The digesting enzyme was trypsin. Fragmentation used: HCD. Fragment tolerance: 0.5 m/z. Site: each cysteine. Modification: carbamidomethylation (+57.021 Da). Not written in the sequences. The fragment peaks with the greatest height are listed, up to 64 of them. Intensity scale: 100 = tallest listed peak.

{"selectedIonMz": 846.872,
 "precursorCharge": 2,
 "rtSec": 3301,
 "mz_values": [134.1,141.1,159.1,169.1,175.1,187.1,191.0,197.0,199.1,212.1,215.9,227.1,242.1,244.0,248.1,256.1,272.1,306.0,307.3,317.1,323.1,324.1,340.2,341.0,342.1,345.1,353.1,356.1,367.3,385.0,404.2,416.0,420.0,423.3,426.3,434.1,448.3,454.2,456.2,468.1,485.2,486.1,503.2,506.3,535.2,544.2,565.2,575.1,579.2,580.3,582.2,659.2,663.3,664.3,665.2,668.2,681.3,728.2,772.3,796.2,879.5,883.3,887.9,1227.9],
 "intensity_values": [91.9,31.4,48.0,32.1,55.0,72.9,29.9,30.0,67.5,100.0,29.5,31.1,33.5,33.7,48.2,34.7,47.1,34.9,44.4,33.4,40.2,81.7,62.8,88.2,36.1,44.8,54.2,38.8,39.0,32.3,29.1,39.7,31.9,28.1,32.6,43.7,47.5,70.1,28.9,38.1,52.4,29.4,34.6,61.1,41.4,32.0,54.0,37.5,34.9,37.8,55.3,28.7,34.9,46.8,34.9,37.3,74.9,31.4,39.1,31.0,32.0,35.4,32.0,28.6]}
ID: NPELQVDFGTGTGEGGD (confidence 99%)
Modified residues: none; Formula: C70H105N19O30; Calculated monoisotopic mass: 1691.7275 Da; Bonds covered: 11 of 16; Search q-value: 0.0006; Observed mass: 1691.729 Da; Cleavage: one end was not made by the enzyme; Residues whose order the peaks leave open: N1-P2, F8-G11, G13-E14
Ions assigned: 134.1 y1 | 191.0 y2 | 212.1 b2 | 248.1 y3 | 323.1 b3-18 | 324.1 b3-17 | 341.0 b3 | 434.1 y5 | 454.2 b4 | 535.2 y6 | 565.2 b5-17 | 582.2 b5 | 663.3 b6-18 | 664.3 b6-17 | 681.3 b6 | 796.2 b7